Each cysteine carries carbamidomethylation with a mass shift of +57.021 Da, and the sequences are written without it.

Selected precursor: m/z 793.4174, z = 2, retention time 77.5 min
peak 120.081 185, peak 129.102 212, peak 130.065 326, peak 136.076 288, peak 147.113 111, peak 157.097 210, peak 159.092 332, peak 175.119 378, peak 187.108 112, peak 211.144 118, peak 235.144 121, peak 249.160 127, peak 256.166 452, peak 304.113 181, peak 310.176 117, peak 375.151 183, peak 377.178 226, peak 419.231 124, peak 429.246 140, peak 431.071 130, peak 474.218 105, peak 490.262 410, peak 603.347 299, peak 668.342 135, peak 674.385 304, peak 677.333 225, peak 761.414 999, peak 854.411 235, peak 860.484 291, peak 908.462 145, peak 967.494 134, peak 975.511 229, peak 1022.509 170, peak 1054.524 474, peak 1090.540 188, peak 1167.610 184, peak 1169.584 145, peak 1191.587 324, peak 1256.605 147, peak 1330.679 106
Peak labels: 147.11 = y1 +K; 310.18 = y2 +Y; 668.34 = y5 +NML; 854.41 = y7 +AD; 967.49 = y8 +L; 1054.52 = y9 +S; 1167.61 = y10 +I; 1330.68 = y11 +Y; 157.10 = b2 +GV; 256.17 = b3 +V; 419.23 = b4 +Y; 129.10 = a2; 136.08 = imm Y
Best candidate: GVVYISLADNMLYK [99%]
Formula: C73H116N16O21S | Precursor mass error: -1.2 ppm | Bond coverage: 9 of 13 | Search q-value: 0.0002 | Order not shown by the fragments: G1-V2, A8-D9, N10-L12

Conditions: The sample was obtained from Segatella baroniae B14. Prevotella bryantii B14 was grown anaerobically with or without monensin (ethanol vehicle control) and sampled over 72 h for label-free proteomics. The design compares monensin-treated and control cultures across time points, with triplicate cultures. Sample details: strain: B14; material: cells; medium: M2-B. Digestion of the proteins employed trypsin. Mass spectrometer Q Exactive HF, fragmentation HCD.